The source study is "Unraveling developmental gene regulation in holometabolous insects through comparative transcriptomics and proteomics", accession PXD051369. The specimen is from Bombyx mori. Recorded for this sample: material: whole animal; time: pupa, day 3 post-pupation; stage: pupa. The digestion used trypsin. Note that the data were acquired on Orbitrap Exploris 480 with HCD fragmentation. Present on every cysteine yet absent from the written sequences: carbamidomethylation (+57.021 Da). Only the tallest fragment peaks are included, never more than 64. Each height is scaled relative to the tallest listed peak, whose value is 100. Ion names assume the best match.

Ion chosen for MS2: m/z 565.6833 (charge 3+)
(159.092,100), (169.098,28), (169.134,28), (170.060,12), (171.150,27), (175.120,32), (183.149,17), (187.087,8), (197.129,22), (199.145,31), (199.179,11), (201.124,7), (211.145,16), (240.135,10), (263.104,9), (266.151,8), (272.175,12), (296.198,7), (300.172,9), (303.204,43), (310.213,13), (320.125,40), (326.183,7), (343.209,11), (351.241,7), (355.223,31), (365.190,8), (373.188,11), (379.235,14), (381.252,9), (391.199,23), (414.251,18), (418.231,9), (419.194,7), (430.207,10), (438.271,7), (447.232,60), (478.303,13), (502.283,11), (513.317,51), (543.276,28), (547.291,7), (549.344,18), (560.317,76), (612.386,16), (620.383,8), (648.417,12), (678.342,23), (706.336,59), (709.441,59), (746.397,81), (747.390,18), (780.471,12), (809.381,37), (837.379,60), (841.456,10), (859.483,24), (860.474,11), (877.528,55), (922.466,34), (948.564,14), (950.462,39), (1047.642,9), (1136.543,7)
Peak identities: y1 (175.120), y3 (343.209), y4 (414.251), y5 (513.317), y6 (612.386), y7 (709.441), y7^2+ (355.223), y8 (780.471), y9 (877.528), y10 (948.564), y11 (1047.642), b2 (199.145), b5 (438.271), b7 (648.417), y3-NH3 (326.183), a2 (171.150), APA internal (240.135), PAP internal (266.151), PVV internal (296.198), PIV internal (310.213), PAPI internal (379.235), APIV internal (381.252), PAPIV internal (478.303), PAPIVA internal (549.344)
Ranked matches:
* VVAPAPIVAPAPVVAPAR [0.99]
Mods: none; Calculated monoisotopic mass: 1694.0243 Da; Error: +2.2 ppm; Share of listed intensity explained: 32%; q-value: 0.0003; From protein: Larval cuticle protein (100101156, Q2F5V5); Residues: 103-120; Organism: Bombyx mori
Further peaks fit a co-eluting peptide: RPMSAYMLWLNSAR (3+, m/z 565.95): y4 (447.232), b5 (543.276), y5 (560.317), b6 (706.336), y6 (746.397), b7 (837.379), y7 (859.483), b8 (950.462), b9 (1136.543)